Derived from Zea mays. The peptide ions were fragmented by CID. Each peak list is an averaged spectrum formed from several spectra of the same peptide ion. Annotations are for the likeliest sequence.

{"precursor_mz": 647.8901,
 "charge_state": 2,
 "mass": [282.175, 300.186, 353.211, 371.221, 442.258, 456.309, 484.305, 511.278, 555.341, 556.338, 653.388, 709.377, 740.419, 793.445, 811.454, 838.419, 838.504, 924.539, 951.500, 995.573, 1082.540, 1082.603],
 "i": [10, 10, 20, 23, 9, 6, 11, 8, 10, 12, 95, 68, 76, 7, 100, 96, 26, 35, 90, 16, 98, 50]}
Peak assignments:
  556.338 y5
  653.388 y6 +P
  740.419 y7 +S
  811.454 y8 +A
  924.539 y9 +I
  995.573 y10 +A
  1082.603 y11 +S
  300.186 b3 +VIS
  371.221 b4 +A
  484.305 b5 +I
  555.341 b6 +A
  442.258 y4-NH3
  793.445 y8-H2O
  282.175 b3-H2O
  353.211 b4-H2O
  456.309 a5
Top candidate: VISAIASPPALQK [high]
PTMs: none
Calculated monoisotopic mass: 1293.7656 Da
Explained intensity: 56%
Backbone bonds with an ion: 7 of 12
Stretches of unproven order: V1-I2, P9-K13